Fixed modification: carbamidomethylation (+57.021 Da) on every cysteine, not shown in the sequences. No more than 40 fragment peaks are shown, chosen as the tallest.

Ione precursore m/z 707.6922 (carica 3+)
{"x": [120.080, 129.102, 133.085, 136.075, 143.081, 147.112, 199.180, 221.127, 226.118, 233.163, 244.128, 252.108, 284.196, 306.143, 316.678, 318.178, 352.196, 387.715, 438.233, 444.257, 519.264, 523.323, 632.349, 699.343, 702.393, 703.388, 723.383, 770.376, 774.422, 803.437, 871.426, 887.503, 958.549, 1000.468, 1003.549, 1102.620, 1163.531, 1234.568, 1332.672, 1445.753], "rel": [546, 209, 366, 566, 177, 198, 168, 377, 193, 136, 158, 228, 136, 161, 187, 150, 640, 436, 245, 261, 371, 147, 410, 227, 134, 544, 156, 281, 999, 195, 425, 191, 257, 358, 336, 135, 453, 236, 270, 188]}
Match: [Carbamyl]-HAPGLIAALAYETANFYQK - near certain
Mass error: -6.7 ppm | Explained intensity: 75% | Cleavages seen: 13 of 18 | Protein: BRO1 domain-containing protein BROX (BROX, Q5VW32) | Organism: Homo sapiens | Residues whose order the peaks leave open: H1-A2, P3-L5, N15-F16, Y17-Q18
Annotated peaks: 774.422 b8 | 352.196 b7^2 | 136.075 imm(Y) | 120.080 imm(F) | 703.388 b7 | 1163.531 y9 | 387.715 b8^2 | 871.426 y7 | 632.349 b6 | 519.264 b5 | 1000.468 y8 | 770.376 y6 | 444.257 b9^2 | 958.549 b10 | 438.233 y3 | 1234.568 y10 | 252.108 b2 | 699.343 y5 | 129.102 y1-H2O | 147.112 y1 | 226.118 internal APG | 887.503 b9 | 316.678 b6^2 | 143.081 internal AA | 523.323 internal PGLIAA | 284.196 internal GLI

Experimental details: The material is from Homo sapiens. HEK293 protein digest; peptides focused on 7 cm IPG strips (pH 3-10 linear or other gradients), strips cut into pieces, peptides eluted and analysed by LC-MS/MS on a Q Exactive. Experimental condition: run type: fraction series; strain: HEK293; material: cells; dose: 1 mg peptide; fraction: 03. enzyme=trypsin. Fragmentation mode: HCD.